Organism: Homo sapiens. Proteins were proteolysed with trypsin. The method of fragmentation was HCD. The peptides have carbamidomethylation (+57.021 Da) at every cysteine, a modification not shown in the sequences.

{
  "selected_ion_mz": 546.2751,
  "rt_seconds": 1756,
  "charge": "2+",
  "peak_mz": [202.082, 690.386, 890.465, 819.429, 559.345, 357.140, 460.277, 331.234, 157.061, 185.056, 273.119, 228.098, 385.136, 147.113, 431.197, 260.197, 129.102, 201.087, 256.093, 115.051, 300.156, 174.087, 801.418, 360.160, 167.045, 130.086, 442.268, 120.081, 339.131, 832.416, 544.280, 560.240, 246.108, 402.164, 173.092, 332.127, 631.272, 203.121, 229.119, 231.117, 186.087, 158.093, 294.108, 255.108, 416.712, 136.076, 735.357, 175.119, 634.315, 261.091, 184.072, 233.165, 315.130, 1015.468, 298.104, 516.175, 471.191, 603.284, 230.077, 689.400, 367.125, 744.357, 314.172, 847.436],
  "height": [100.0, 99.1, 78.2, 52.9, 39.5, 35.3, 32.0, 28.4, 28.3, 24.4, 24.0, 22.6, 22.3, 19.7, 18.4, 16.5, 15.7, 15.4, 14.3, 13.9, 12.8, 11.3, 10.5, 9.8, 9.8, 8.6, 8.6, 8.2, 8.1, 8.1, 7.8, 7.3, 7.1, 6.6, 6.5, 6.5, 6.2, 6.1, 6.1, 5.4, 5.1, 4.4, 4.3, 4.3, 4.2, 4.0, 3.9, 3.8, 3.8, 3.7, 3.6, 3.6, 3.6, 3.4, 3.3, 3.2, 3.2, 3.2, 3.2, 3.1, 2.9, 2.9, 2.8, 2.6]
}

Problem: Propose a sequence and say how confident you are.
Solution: SNAEMVQ(deam)ALK - 99%

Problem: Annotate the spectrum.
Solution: 129.10: y(1)-H2O | 130.09: y(1)-NH3 | 147.11: y(1) | 158.09: int NA-CO | 173.09: int AE-CO | 174.09: a(2) | 184.07: b(2)-H2O | 185.06: b(2)-NH3 | 186.09: int NA | 201.09: int AE | 202.08: b(2) | 203.12: int MV-CO | 229.12: int VQ(deam) | 231.12: int MV | 255.11: b(3)-H2O | 256.09: b(3)-NH3 | 260.20: y(2) | 261.09: int EM | 273.12: b(3) | 300.16: int VQ(deam)A | 314.17: int Q(deam)AL | 315.13: int NAE | 331.23: y(3) | 332.13: int AEM | 360.16: int EMV | 385.14: b(4)-NH3 | 402.16: b(4) | 431.20: int AEMV | 442.27: y(4)-H2O | 460.28: y(4) | 516.18: b(5)-NH3 | 559.35: y(5) | 690.39: y(6) | 801.42: y(7)-H2O | 819.43: y(7) | 890.47: y(8)